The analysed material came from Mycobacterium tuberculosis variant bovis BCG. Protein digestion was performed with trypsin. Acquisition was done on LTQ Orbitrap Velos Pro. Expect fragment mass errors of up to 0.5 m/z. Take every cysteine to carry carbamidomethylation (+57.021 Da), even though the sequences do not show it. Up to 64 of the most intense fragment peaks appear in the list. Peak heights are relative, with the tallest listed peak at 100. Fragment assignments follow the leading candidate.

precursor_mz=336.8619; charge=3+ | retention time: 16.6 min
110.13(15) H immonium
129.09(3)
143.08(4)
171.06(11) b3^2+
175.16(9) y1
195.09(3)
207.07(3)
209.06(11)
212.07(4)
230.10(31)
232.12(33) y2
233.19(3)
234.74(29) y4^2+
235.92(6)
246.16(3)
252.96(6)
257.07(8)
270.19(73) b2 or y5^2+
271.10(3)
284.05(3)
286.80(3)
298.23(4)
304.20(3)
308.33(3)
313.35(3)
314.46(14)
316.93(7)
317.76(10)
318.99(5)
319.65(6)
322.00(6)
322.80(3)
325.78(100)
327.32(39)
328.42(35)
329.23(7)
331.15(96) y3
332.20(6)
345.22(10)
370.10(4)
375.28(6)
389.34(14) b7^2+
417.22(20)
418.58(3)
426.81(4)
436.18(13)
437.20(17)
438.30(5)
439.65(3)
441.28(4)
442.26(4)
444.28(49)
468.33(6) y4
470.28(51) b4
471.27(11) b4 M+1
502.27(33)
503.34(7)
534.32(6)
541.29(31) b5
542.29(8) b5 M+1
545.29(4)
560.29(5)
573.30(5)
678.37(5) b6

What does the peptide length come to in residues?
9 amino acid residues.

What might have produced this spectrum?
* LRAEAHVGR 0.99

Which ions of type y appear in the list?
y1, y2, y3 and y4.

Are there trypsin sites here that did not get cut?
missed=1; after R2.

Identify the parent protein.
Probable cytochrome c oxidase subunit 1 (ctaD, P9WP71), residues 554 to 562.